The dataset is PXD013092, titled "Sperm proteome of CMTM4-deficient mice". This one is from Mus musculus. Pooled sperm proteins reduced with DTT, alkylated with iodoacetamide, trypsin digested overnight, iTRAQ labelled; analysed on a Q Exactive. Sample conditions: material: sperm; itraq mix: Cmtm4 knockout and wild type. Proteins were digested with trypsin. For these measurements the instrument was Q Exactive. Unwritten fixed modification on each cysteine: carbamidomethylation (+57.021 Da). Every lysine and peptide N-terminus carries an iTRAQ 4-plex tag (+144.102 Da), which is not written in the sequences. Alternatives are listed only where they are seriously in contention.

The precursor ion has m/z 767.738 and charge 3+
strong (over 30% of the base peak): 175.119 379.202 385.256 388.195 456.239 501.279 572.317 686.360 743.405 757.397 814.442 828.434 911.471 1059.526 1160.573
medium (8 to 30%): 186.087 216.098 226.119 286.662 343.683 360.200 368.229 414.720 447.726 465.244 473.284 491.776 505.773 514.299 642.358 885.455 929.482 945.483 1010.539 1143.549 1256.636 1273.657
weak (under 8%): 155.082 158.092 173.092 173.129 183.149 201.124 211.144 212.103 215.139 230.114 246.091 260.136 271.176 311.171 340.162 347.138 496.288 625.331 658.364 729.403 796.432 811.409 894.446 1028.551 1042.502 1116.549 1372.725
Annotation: y1 +R at 175.12, y3 +PL at 385.26, y4 +E at 514.30, y5 +Q at 642.36, y6 +T at 743.41, y7 +A at 814.44, y8 +M at 945.48, y9 +N at 1059.53, y10 +T at 1160.57, y11 +L at 1273.66, y12 +V at 1372.73, b1 +D at 260.14, b3 +GA at 388.20, b4 +I at 501.28, b5 +A at 572.32, b6 +N at 686.36, b7 +A at 757.40, b8 +A at 828.43, b9 +T at 929.48, b10 +V at 1028.55, y1-17 at 158.09, y2-17 at 271.18, y3-17 at 368.23, y4-18 at 496.29, y5-17 at 625.33, y7-18 at 796.43, y9-17 at 1042.50, y10-17 at 1143.55, y11-17 at 1256.64, b8-17 at 811.41, b9-18 at 911.47, b10-18 at 1010.54, a3 at 360.20, a4 at 473.28, a6 at 658.36, a7 at 729.40, int. AT-18 at 155.08, int. AT at 173.09, int. TV-28 at 173.13, int. PL-28 at 183.15, int. AN at 186.09, int. TV at 201.12, int. PL at 211.14, int. TQ-18 at 212.10, int. LT at 215.14, int. TN at 216.10, int. TQ at 230.11, int. NM at 246.09, int. TNM at 347.14
Suggested sequence: DGAIANAATVLTNMATQEPLR
Confidence: secure
PTMs: only the fixed ones | Theoretical neutral mass: 2300.1916 Da | Cleavages seen: 18 of 20 | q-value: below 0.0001 | Protein: Armadillo repeat-containing protein 3 (Armc3, A2AU72) | Protein positions: 412-432 | Observed mass: 2300.192 Da